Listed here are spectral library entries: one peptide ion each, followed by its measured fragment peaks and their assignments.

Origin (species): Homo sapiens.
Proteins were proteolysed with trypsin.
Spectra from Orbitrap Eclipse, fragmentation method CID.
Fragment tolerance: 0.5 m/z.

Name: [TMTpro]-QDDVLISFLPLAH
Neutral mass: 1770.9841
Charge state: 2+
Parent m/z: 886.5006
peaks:
mz=419.2 int=478 <y4-H2O+>
mz=437.3 int=5176 <y4+>
mz=438.3 int=2161
mz=451.3 int=668
mz=495.0 int=1076
mz=529.4 int=2695
mz=538.5 int=508
mz=548.4 int=1360 <b2+>
mz=550.3 int=1158 <y5+>
mz=602.7 int=2021
mz=603.3 int=1519
mz=628.6 int=1737
mz=629.4 int=711
mz=663.3 int=2461 <b3+>
mz=664.4 int=674 <b3+ isotope>
mz=669.0 int=1060
mz=697.6 int=565 <y6+>
mz=717.1 int=616
mz=762.4 int=2329 <b4+>
mz=763.4 int=878 <b4+ isotope>
mz=774.0 int=653
mz=782.9 int=732
mz=784.3 int=2156 <y7+>
mz=785.4 int=1038 <y7+ isotope>
mz=839.8 int=804
mz=842.2 int=784
mz=856.2 int=664
mz=858.5 int=634 <b5-NH3+>
mz=863.8 int=1195
mz=869.1 int=1736
mz=875.5 int=1302 <b5+>
mz=932.8 int=588
mz=980.8 int=508
mz=988.6 int=3635 <b6+>
mz=989.6 int=2820 <b6+ isotope>
mz=990.6 int=651
mz=1011.6 int=580
mz=1057.6 int=1472 <b7-H2O+>
mz=1058.6 int=1017
mz=1075.6 int=1151 <b7+>
mz=1076.6 int=806 <b7+ isotope>
mz=1109.7 int=964 <y10+>
mz=1110.7 int=910
mz=1128.6 int=1149
mz=1129.6 int=1086
mz=1130.4 int=1247
mz=1144.4 int=901
mz=1145.1 int=554
mz=1204.7 int=2181 <b8-H2O+>
mz=1205.7 int=2410 <b8-NH3+>
mz=1206.6 int=645
mz=1222.7 int=1809 <b8+>
mz=1223.7 int=1050 <b8+ isotope>
mz=1224.6 int=900
mz=1317.8 int=479 <b9-H2O+>
mz=1335.8 int=9453 <b9+>
mz=1336.8 int=10000
mz=1337.8 int=1595
mz=1546.0 int=654 <b11+>
mz=1546.9 int=1050
mz=1615.0 int=461
mz=1617.0 int=2180 <b12+>
mz=1617.9 int=2649 <b12+ isotope>
mz=1618.9 int=882
Conf.: 99%

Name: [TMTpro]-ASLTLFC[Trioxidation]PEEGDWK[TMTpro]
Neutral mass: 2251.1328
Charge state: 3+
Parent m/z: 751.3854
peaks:
mz=376.3 int=680 <b1+>
mz=450.4 int=857
mz=451.3 int=10000 <y1+>
mz=452.3 int=1621 <y1+ isotope>
mz=469.5 int=1135
mz=505.4 int=670
mz=507.2 int=1160
mz=573.9 int=1234 <y7-H2O++>
mz=576.4 int=2421 <b3+>
mz=582.9 int=4651 <y7++>
mz=612.6 int=1149
mz=633.4 int=3872
mz=634.4 int=905
mz=636.3 int=835
mz=637.4 int=4771 <y2+>
mz=638.4 int=1567 <y2+ isotope>
mz=644.7 int=1011
mz=645.4 int=922
mz=651.5 int=870
mz=652.3 int=1890
mz=653.4 int=691
mz=654.2 int=1227
mz=658.0 int=1041 <b9++>
mz=659.3 int=981 <b4-H2O+>
mz=668.5 int=1332
mz=676.8 int=2605
mz=677.5 int=2245 <b4+>
mz=679.3 int=1448
mz=680.4 int=1288
mz=685.7 int=822
mz=694.6 int=4790
mz=695.4 int=657
mz=701.1 int=1458
mz=702.0 int=860
mz=713.5 int=1125 <b10-H2O++>
mz=722.5 int=3420 <b10++>
mz=723.5 int=949
mz=733.4 int=2720
mz=734.4 int=2041
mz=739.5 int=740
mz=767.3 int=681
mz=790.5 int=3022 <b5+>
mz=791.5 int=1190 <b5+ isotope>
mz=800.6 int=2084
mz=808.5 int=1840 <b12++>
mz=809.4 int=5361 <y4+>
mz=810.5 int=1373 <y4+ isotope>
mz=865.3 int=908
mz=868.4 int=1313
mz=869.6 int=4326
mz=887.6 int=855
mz=892.6 int=1079 <b13-H2O++>
mz=901.5 int=4231 <b13++>
mz=914.2 int=1182
mz=936.8 int=728
mz=937.6 int=5454 <b6+>
mz=938.5 int=1726 <y5+>
mz=980.5 int=794
mz=997.6 int=671
mz=1088.6 int=2404 <b7+>
mz=1089.6 int=683 <b7+ isotope>
mz=1315.6 int=975 <y8+>
mz=1443.7 int=690 <b10+>
mz=1615.8 int=933 <b12+>
Conf.: 90%

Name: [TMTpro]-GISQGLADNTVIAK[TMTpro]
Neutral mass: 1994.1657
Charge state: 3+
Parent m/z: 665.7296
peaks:
mz=339.3 int=837
mz=435.2 int=641
mz=450.3 int=549
mz=451.3 int=7251 <y1+>
mz=452.3 int=1111 <y1+ isotope>
mz=466.4 int=784
mz=475.3 int=702
mz=522.4 int=5767 <y2+>
mz=523.4 int=775 <y2+ isotope>
mz=524.2 int=608
mz=550.5 int=786
mz=562.3 int=576 <b3+>
mz=580.6 int=645
mz=590.4 int=1166
mz=602.6 int=593
mz=609.4 int=811
mz=613.5 int=557
mz=617.4 int=499 <y3-H2O+>
mz=619.8 int=594
mz=621.7 int=718
mz=622.5 int=9717 <b10-H2O++>
mz=630.7 int=709
mz=631.5 int=4622 <b10++>
mz=634.3 int=912
mz=635.5 int=8906 <y3+>
mz=636.5 int=1650 <y3+ isotope>
mz=637.5 int=739
mz=644.1 int=881
mz=645.0 int=1509
mz=647.4 int=1317
mz=648.5 int=828
mz=649.6 int=992
mz=650.6 int=759
mz=653.8 int=885 <y10++>
mz=654.6 int=847
mz=656.7 int=786
mz=672.1 int=4277 <b11-H2O++>
mz=677.4 int=502
mz=681.0 int=3708 <b11++>
mz=682.3 int=517
mz=693.5 int=573
mz=694.6 int=2162
mz=728.6 int=2347 <b12-H2O++>
mz=729.8 int=1074
mz=734.5 int=1137 <y4+>
mz=737.5 int=10000 <b12++>
mz=741.5 int=1866
mz=747.3 int=559 <b5+>
mz=764.1 int=1140 <b13-H2O++>
mz=772.3 int=677
mz=773.2 int=8262 <b13++>
mz=790.5 int=687
mz=860.5 int=749 <b6+>
mz=889.5 int=977
mz=896.4 int=974
mz=918.0 int=874
mz=931.7 int=801 <b7+ or y6-H2O+>
mz=955.6 int=600
mz=1170.7 int=702
mz=1172.7 int=510
mz=1173.7 int=645
mz=1174.6 int=766
mz=1175.7 int=1177
mz=1176.7 int=908
Conf.: 99%